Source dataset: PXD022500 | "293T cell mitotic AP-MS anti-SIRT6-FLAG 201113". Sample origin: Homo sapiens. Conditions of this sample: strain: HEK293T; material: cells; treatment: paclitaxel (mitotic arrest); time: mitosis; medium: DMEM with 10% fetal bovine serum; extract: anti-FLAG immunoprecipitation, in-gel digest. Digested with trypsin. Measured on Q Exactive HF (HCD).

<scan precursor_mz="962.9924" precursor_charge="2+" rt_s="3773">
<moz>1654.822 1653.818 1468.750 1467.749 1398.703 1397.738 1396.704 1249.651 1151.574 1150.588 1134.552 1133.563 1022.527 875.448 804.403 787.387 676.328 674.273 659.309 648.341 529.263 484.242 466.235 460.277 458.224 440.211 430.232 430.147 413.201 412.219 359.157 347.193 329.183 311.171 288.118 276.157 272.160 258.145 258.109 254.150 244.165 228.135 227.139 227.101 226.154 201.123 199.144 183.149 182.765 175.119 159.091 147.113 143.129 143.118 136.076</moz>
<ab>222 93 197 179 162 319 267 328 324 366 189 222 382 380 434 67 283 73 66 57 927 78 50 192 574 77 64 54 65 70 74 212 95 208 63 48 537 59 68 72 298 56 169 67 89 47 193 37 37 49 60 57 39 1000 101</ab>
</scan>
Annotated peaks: y1 +K = 147.113, y2 +E = 276.157, y3 +A = 347.193, y4 +L = 460.277, y7 +SQE = 804.403, y8 +A = 875.448, y9 +F = 1022.527, y10 +Q = 1150.588, y11 +V = 1249.651, y12 +F = 1396.704, y13 +A = 1467.749, y15 +GE = 1653.818, b2 +[+57.0215]-IT = 272.160, b3 +G = 329.183, b4 +E = 458.224, b5 +A = 529.263, b6 +F = 676.328, y2-H2O = 258.145, y7-NH3 = 787.387, y10-NH3 = 1133.563, b2-H2O = 254.150, b3-H2O = 311.171, b4-H2O = 440.211, a1 = 143.118, a2 = 244.165, a4 = 430.232, a6 = 648.341, int VQ = 228.135, int QE = 258.109, int TGE = 288.118, int TGEA = 359.157, y13 isotope = 1468.750
Sequences that fit: {"[+57.0215]-ITGEAFVQFASQELAEK": "leaning, 70%"}